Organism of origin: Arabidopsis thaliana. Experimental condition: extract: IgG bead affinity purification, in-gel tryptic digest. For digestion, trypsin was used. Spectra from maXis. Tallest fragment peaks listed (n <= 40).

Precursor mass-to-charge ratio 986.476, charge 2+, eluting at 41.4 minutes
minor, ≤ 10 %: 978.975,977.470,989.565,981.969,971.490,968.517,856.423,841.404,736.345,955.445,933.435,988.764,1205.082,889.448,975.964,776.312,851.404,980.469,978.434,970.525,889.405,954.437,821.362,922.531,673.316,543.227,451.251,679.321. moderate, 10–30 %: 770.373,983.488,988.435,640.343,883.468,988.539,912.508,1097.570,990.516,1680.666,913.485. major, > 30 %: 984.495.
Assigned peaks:
856.423  y7
1097.570  y9
776.312  b7
977.470  prec-H2O 2+
Putative IDs: {"GVMETEEVQLTQDSLHR": "60%"}
Neutral mass: 1970.937 Da